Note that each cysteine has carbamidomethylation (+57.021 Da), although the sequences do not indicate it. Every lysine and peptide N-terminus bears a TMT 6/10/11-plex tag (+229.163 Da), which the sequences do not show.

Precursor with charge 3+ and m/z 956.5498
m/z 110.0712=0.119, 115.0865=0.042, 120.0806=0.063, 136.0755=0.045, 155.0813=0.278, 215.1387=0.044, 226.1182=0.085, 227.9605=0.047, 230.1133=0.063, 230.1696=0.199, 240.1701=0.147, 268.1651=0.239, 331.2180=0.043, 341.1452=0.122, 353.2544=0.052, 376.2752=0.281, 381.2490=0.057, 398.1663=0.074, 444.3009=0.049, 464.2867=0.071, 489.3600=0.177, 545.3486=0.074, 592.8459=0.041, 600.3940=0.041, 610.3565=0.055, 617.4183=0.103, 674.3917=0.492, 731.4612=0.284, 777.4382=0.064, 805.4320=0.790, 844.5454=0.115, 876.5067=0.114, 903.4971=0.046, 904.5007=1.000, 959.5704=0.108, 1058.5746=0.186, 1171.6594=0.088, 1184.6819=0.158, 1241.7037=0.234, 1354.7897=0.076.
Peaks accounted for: 155.08 -> internal-PG; 215.14 -> internal-IT; 226.12 -> internal-PQ; 230.11 -> internal-TQ; 230.17 -> whole tag; 268.17 -> internal-PGI; 331.22 -> b(1); 341.15 -> internal-PQD; 376.28 -> y(1); 381.25 -> internal-PGIL; 398.17 -> internal-GPQD; 444.30 -> b(2); 489.36 -> y(2); 545.35 -> b(3); 592.85 -> y(8) 2+; 600.39 -> y(3)-NH3; 610.36 -> internal-PGILTQ; 617.42 -> y(3); 674.39 -> b(4); 731.46 -> y(4); 777.44 -> a(5); 805.43 -> b(5); 844.55 -> y(5); 876.51 -> a(6); 904.50 -> b(6); 959.57 -> y(6); 1058.57 -> b(8); 1171.66 -> b(9); 1184.68 -> y(8); 1241.70 -> y(9); 1354.79 -> y(10)
Best candidate: TITEMVPGILTQLGPQDINQLK, 0.99
Calculated mass: 2866.6244 Da; Matched intensity: 90%; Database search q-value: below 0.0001; Species: Drosophila melanogaster; Observed mass: 2866.628 Da; Order taken from the database: P7-G8, L10-Q12, P15-Q16

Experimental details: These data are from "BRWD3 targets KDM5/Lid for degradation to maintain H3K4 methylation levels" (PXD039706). organism=Drosophila melanogaster. Recorded for this sample: material: embryos; time: 18-24 h after egg laying; extract: anti-HA immunoprecipitation; mixed conditions: BRWD3-HA IP and Oregon-R control IP, 3 replicates each. Proteolytic enzyme: trypsin. Fragmentation by HCD; spectra measured on Orbitrap Fusion.